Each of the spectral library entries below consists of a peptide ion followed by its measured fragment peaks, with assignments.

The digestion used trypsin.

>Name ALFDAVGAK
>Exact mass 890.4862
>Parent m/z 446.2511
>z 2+
| mass | RA | ion |
| ----- | ----- | ----- |
| 707.385 | 691 | y7 |
| 631.391 | 90 |  |
| 560.309 | 346 | y6 |
| 545.252 | 45 |  |
| 543.254 | 45 |  |
| 502.340 | 45 |  |
| 490.234 | 45 |  |
| 462.199 | 67 |  |
| 405.211 | 123 |  |
| 391.164 | 67 |  |
| 374.241 | 181 | y4 |
| 343.159 | 101 | internal DAVG |
| 334.142 | 326 | internal FDA |
| 320.125 | 67 |  |
| 315.125 | 67 |  |
| 289.116 | 76 |  |
| 275.170 | 715 | y3 |
| 271.182 | 57 |  |
| 268.132 | 56 |  |
| 263.099 | 999 | internal FD |
| 243.129 | 56 |  |
| 240.138 | 79 |  |
| 235.106 | 270 | internal FD-CO |
| 233.162 | 123 |  |
| 228.126 | 124 |  |
| 218.148 | 249 | y2 |
| 217.093 | 216 |  |
| 200.136 | 101 | y2-H2O |
| 187.077 | 79 |  |
| 185.123 | 101 | b2 |
| 175.115 | 67 |  |
| 159.071 | 79 |  |
| 157.130 | 807 | a2 |
| 147.111 | 225 | y1 |
| 143.118 | 79 |  |
| 130.085 | 101 | y1-NH3 |
| 129.098 | 159 |  |
| 120.078 | 599 |  |
| 86.096 | 861 | imm(L/I) |
| 84.080 | 113 | imm(K-NH3) |
//
Confidence in the match: 99%